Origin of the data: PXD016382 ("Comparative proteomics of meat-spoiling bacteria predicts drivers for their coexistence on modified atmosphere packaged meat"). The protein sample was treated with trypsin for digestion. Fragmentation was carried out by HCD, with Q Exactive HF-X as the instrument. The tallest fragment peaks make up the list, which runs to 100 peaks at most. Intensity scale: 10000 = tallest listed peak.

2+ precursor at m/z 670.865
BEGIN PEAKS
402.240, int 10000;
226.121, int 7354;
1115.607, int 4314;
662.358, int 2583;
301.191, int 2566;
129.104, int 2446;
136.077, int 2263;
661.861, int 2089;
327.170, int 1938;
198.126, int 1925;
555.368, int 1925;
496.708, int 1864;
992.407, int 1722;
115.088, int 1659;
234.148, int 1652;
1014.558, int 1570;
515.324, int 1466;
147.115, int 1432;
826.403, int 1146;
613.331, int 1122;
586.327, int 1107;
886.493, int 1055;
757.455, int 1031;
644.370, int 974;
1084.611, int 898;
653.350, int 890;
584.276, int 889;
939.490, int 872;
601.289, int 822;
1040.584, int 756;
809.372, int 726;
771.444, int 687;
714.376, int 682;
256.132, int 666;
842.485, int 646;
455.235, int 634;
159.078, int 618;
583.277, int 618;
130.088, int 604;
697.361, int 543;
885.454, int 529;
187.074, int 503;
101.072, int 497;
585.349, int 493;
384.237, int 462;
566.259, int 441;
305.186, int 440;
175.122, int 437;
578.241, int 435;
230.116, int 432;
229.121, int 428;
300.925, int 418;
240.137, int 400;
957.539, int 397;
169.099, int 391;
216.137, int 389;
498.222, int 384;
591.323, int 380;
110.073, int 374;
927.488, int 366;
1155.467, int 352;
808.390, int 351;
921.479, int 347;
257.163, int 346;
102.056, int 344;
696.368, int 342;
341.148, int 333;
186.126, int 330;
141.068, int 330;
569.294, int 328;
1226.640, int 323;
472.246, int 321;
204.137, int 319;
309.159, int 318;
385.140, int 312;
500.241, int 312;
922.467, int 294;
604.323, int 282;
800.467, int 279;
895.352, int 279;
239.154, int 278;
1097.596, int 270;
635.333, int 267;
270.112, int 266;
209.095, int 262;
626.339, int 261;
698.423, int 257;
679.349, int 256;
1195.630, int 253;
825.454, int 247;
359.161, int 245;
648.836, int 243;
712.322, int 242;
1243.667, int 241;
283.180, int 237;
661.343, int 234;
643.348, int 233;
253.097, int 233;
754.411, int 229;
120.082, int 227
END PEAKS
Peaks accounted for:
- y1 +K, 147.115
- y2 +S, 234.148
- y3 +A, 305.186
- y4 +P, 402.240
- y5 +I, 515.324
- y6 +E, 644.370
- y7 +I, 757.455
- y8 +E, 886.493
- y9 +A, 957.539
- y10 +G, 1014.558
- y11 +T, 1115.607
- y12 +Q, 1243.667
- b2 +PQ, 226.121
- b3 +T, 327.170
- b5 +GA, 455.235
- b6 +E, 584.276
- b7 +I, 697.361
- b8 +E, 826.403
- b9 +I, 939.490
- y1-H2O, 129.104
- y1-NH3, 130.088
- y2-H2O, 216.137
- y11-H2O, 1097.596
- y12-NH3, 1226.640
- y12-H2O++, 613.331
- b2-NH3, 209.095
- b3-H2O, 309.159
- b6-H2O, 566.259
- b7-H2O, 679.349
- b8-H2O, 808.390
- b8-NH3, 809.372
- b9-H2O, 921.479
- b9-NH3, 922.467
- a2, 198.126
- parent-H2O++, 661.861
- parent-NH3++, 662.358
- int(TG-H2O), 141.068
- int(TG), 159.078
- int(PA), 169.099
- int(QT), 230.116
- int(PAS), 256.132
- int(TGAE), 359.161
- imm. Q, 101.072
- imm. E, 102.056
Possible identities:
1. PQTGAEIEIPASK | 0.99
Matched intensity: 63% | Bonds covered: 12 of 12 | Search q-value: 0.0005 | Protein: DNA-binding protein HU (KII88_07705, A0AB35G0M5) | Position in protein: 64-76 | Protein's organism: Leuconostoc gelidum | Specificity: one end was not made by the enzyme | Residues the ladder does not order: none